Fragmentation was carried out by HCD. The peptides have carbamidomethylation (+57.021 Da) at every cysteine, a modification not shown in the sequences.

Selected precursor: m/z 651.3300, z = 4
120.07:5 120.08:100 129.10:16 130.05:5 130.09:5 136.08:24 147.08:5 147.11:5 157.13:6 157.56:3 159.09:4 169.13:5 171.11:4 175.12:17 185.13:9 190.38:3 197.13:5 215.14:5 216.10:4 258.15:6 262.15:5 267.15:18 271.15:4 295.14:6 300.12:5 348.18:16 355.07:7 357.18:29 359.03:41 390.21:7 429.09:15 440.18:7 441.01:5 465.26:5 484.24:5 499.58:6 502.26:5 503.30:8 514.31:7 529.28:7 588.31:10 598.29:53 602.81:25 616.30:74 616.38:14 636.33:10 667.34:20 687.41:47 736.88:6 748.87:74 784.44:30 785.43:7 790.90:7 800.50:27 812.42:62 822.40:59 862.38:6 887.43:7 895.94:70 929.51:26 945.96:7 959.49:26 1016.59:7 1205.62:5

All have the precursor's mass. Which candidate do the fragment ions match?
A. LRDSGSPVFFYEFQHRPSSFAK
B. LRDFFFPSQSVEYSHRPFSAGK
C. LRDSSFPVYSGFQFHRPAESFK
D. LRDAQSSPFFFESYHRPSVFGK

A, that is, LRDSGSPVFFYEFQHRPSSFAK. Matched b and y fragment ions: 15 for A, 1 for B, 2 for C and 1 for D.

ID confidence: high
Explained peaks: 120.08 [immonium F], 616.30 [b6], 748.87 [y12^2], 895.94 [y14^2], 812.42 [b8], 822.40 [y13^2], 598.29 [b6-H2O], 357.18 [b7^2], 959.49 [b9], 929.51 [y8], 602.81 [y10^2], 136.08 [immonium Y], 667.34 [y11^2], 267.15 [int(FF-CO)], 129.10 [y1-H2O], 348.18 [b7-H2O^2], 636.33 [y6], 588.31 [a6], 440.18 [int(FYE)], 529.28 [b5], 887.43 [y14-NH3^2], 295.14 [int(FF)], 499.58 [y12^3], 130.09 [y1-NH3], 147.11 [y1], 169.13 [int(PV-CO)], 465.26 [y8^2], 197.13 [int(PV)]